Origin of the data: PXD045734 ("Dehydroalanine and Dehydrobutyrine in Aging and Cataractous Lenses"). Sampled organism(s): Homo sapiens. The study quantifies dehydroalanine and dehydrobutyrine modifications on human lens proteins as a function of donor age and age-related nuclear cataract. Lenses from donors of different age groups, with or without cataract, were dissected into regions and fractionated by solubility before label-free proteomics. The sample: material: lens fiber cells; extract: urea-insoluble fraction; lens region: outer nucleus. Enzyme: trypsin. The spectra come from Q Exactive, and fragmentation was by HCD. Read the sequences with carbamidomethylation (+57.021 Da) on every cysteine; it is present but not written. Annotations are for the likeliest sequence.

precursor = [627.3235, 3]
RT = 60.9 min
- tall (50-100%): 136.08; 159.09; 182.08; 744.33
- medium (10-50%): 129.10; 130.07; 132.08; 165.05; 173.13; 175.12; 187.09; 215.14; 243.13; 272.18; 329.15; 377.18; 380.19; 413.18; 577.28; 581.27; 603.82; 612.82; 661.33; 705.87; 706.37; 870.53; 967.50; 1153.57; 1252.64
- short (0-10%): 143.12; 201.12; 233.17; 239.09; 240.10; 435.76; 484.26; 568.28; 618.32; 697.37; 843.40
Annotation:
| m/z | ion |
|---|---|
| 182.08 | y1 |
| 329.15 | y2 |
| 243.13 | b2 |
| 380.19 | b3 |
| 967.50 | b8 |
| 484.26 | b8 2+ |
| 1153.57 | b10 |
| 577.28 | b10 2+ |
| 1252.64 | b11 |
| 568.28 | b10-H2O 2+ |
| 215.14 | a2 |
| 136.08 | immonium Y |
| 159.09 | immonium W |
Assignment: EIHSCKVLEGVWIFY
ID confidence: near certain, 99%
Alternatives: nothing close
Modifications: only the fixed ones
Theoretical neutral mass: 1878.9338 Da
Precursor error: +7.9 ppm
Intensity explained: 45%
Bonds covered: 7 of 14
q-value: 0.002
Source protein: Gamma-crystallin S (CRYGS, P22914)